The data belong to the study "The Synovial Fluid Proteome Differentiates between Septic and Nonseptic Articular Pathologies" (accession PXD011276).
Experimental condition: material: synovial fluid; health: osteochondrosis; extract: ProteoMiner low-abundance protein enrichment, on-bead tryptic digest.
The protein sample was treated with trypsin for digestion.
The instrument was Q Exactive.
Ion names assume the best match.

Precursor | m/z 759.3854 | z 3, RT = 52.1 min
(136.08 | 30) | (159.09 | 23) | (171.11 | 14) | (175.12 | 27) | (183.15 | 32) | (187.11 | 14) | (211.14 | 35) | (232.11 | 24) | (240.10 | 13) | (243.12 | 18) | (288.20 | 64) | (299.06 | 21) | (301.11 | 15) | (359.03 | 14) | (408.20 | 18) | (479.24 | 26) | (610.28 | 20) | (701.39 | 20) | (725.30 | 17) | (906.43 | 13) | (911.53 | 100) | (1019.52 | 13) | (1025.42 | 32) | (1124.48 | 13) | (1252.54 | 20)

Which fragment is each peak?
175.12 = y1+ +R, 288.20 = y2+ +L, 701.39 = y6+, 911.53 = y8+ +PL, 408.20 = b5+, 479.24 = b6+ +A, 610.28 = b7+ +M, 725.30 = b8+ +D, 1025.42 = b11+ +GQD, 1124.48 = b12+ +V, 1252.54 = b13+ +Q, 171.11 = internal-VA, 183.15 = internal-IP-CO, 211.14 = internal-IP, 301.11 = internal-DGQ

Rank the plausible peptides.
* HGGGVAMDGQDVQIPLLQGDLR 99%

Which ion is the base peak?
m/z 911.53 corresponds to y8+, i.e. the last 8 residues (PLLQGDLR), charge 1+.